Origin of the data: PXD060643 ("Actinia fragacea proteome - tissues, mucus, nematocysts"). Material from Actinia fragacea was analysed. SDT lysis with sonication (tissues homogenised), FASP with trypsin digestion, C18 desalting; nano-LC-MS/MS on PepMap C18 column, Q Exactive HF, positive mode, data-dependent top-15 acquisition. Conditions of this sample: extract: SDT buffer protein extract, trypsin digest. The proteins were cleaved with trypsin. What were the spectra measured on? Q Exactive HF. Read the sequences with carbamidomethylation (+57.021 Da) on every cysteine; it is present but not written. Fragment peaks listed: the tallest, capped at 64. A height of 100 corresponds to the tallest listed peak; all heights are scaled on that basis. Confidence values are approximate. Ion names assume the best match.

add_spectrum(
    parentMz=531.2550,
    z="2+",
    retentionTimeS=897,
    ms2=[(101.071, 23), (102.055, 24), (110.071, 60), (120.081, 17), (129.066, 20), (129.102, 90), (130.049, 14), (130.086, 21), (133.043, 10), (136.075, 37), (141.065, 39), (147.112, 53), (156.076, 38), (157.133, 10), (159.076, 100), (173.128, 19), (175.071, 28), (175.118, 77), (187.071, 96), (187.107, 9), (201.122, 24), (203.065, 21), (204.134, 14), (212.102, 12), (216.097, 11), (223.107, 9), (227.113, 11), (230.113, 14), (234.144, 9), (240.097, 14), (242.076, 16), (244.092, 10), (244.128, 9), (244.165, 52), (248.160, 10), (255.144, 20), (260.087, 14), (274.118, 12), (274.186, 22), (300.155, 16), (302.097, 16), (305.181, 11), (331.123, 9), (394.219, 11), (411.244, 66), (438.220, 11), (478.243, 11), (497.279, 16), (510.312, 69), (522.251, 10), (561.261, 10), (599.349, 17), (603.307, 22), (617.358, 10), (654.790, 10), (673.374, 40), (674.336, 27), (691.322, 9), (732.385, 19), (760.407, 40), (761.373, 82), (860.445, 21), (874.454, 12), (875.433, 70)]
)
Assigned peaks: a2 159.076, b2 187.071, y1 175.118, y7 875.433, y4 510.312, y3 411.244, imm(H) 110.071, y5 673.374, y6 760.407, imm(Y) 136.075, int(DS-CO) 175.071, imm(E) 102.055, y2 274.186, int(DS) 203.065, b3 302.097, y3-NH3 394.219, y7(2+) 438.220, prec-H2O(2+) 522.251
Candidates, best first:
1. GEDSYVHVR (prob. 0.99)
Modifications: none
Molecular formula: C45H68N14O16
Theoretical neutral mass: 1060.4938 Da
Precursor mass error: +1.6 ppm
Matched intensity: 46%
Cleavages seen: 7 of 8
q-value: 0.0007
Precursor neutral mass: 1060.495 Da
Order taken from the database: G1-E2